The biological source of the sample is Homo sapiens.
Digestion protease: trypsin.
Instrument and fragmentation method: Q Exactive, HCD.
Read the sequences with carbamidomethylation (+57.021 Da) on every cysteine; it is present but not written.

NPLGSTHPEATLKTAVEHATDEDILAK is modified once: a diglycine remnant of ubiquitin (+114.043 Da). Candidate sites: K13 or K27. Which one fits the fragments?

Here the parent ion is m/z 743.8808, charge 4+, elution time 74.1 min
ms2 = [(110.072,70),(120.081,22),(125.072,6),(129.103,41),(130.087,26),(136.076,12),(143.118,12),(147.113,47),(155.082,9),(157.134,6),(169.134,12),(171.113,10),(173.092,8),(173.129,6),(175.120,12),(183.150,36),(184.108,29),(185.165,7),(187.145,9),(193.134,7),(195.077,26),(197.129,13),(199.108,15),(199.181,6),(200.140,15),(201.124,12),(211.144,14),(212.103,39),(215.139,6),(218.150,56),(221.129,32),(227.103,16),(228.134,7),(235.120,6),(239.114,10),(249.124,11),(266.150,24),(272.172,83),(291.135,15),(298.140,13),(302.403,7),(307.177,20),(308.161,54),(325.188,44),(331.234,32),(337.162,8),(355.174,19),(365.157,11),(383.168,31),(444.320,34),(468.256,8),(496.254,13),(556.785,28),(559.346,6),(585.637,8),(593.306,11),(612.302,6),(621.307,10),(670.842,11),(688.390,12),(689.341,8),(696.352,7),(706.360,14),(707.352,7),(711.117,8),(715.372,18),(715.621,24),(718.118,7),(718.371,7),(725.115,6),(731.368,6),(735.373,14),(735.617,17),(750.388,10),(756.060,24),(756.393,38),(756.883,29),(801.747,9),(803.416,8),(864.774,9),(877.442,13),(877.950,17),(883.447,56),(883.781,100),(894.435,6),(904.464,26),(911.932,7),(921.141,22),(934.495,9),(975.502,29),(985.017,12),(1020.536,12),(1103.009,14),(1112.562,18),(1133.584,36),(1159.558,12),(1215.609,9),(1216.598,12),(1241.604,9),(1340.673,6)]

Fits K13, not K27: y1 at 147.113, y2 at 218.150 and y4 at 444.320. K13 is the site: NPLGSTHPEATLK[+114.0429]TAVEHATDEDILAK.

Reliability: firm, 99%
Fragment assignments:
| m/z | ion |
|---|---|
| 110.072 | imm. H |
| 129.103 | y1-H2O |
| 130.087 | y1-NH3 |
| 143.118 | internal LG-CO |
| 147.113 | y1 |
| 155.082 | internal AT-H2O |
| 171.113 | internal LG |
| 173.092 | internal AT |
| 183.150 | internal PL-CO |
| 184.108 | a2 |
| 187.145 | internal TL-CO |
| 195.077 | b2-NH3 |
| 197.129 | internal TL-H2O |
| 199.108 | internal PE-CO |
| 200.140 | y2-H2O |
| 201.124 | y2-NH3 |
| 211.144 | internal PL |
| 212.103 | b2 |
| 215.139 | internal TL |
| 218.150 | y2 |
| 227.103 | internal PE |
| 235.120 | internal HP |
| 239.114 | internal TH |
| 298.140 | internal PEA |
| 307.177 | b3-H2O |
| 308.161 | b3-NH3 |
| 325.188 | b3 |
| 331.234 | y3 |
| 383.168 | internal GSTH |
| 444.320 | y4 |
| 556.785 | y10^2 |
| 559.346 | y5 |
| 585.637 | y15^3 |
| 593.306 | internal PLGSTH |
| 612.302 | y11-H2O^2 |
| 621.307 | y11^2 |
| 670.842 | y12^2 |
| 688.390 | y6 |
| 689.341 | b7-H2O |
| 706.360 | y13^2 |
| 707.352 | b7 |
| 715.372 | y26^4 |
| 715.621 | y26^4 13C |
| 756.060 | y20^3 |
| 756.393 | y20^3 13C |
| 756.883 | y14^2 |
| 801.747 | y21^3 |
| 803.416 | y7 |
| 877.950 | y15^2 |
| 883.447 | y24^3 |
| 883.781 | y24^3 13C |
| 904.464 | y8 |
| 921.141 | y25^3 |
| 934.495 | y16^2 |
| 975.502 | y9 |
| 985.017 | y17^2 |
| 1020.536 | y18^2 |
| 1112.562 | y10 |
| 1133.584 | y20^2 |
| 1241.604 | y11 |
| 1340.673 | y12 |